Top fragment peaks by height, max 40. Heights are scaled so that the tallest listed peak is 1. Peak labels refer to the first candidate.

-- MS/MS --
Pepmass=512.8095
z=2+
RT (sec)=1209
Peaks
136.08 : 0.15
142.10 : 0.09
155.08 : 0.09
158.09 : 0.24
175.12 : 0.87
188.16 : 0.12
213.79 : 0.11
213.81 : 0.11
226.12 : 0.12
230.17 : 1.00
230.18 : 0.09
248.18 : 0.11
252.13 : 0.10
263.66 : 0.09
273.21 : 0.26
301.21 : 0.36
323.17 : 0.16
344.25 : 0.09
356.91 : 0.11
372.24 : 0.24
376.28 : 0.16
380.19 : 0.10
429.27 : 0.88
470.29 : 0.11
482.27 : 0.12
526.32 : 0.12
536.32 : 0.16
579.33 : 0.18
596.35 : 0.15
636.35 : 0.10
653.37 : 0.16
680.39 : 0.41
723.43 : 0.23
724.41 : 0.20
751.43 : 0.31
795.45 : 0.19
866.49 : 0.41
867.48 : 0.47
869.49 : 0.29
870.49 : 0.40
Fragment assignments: 175.12 y(1) +R, 596.35 y(6), 653.37 y(7) +G, 724.41 y(8) +A, 301.21 b(1) +(tmt)-A, 372.24 b(2) +A, 429.27 b(3) +G, 526.32 b(4) +P, 680.39 b(6) +PG, 751.43 b(7) +A, 158.09 y(1)-NH3, 482.27 y(5)-NH3, 579.33 y(6)-NH3, 636.35 y(7)-NH3, 273.21 a(1), 344.25 a(2), 723.43 a(7), 155.08 int(GP), 226.12 int(AGP), 252.13 int(GPP), 323.17 int(AGPP), 230.17 tag ion
Ranking:
1. (tmt)-AAGPPGAVR, 0.99
Mods: a TMT 6/10/11-plex tag on the N-terminus; Explained intensity: 66%; Backbone bonds with an ion: 7 of 8; Neutral mass: 1023.604 Da

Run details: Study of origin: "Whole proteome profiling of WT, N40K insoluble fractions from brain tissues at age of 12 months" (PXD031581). Taxonomy: Mus musculus. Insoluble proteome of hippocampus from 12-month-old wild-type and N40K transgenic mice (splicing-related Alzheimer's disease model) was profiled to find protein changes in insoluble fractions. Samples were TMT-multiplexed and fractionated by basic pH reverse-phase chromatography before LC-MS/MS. Sample details: run type: fraction series; material: hippocampus; time: 12 months of age; extract: RIPA-insoluble fraction (8 M urea, 2% SDS); tmt mix: wild type and N40K transgenic; fraction: 32. Protease: trypsin. Measured on Q Exactive HF (HCD).